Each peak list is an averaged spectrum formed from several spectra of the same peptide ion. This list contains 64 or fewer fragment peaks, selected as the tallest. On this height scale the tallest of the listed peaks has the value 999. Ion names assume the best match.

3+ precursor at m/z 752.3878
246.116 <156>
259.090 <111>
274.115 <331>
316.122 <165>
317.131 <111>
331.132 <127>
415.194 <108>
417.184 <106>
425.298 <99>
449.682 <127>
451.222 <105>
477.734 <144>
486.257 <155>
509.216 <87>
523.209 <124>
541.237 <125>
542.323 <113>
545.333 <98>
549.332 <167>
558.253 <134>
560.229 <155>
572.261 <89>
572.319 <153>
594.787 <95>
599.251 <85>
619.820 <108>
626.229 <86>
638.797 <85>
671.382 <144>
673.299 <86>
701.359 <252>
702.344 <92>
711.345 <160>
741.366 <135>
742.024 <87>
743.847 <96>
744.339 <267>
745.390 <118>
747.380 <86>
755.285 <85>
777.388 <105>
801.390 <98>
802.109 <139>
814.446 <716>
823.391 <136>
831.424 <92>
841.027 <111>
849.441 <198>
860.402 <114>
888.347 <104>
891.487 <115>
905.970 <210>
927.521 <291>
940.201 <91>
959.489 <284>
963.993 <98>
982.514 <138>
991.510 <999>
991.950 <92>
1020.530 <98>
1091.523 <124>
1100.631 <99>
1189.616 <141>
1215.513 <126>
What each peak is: 991.51 (y17++); 814.45 (y6); 274.12 (b2); 927.52 (y7); 701.36 (y5); 905.97 (y15++); 849.44 (y14++); 549.33 (y9++); 246.12 (a2); 572.32 (y4); 982.51 (y17-H2O++); 558.25 (b5); 331.13 (b3); 1215.51 (b11); 541.24 (b5-NH3); 259.09 (int EE); 673.30 (b6)
Putative IDs:
1) C[+57.0215]IGNLDNEELGLLLEFLHR, probability 0.99
PTMs: carbamidomethylation on C1
Formula: C99H159N27O31S
Calculated monoisotopic mass: 2254.1416 Da
Share of listed intensity explained: 44%
Stretches of unproven order: C1-I2, N7-L10, F16-R19

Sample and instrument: Source organism: Zea mays. Which fragmentation method? CID.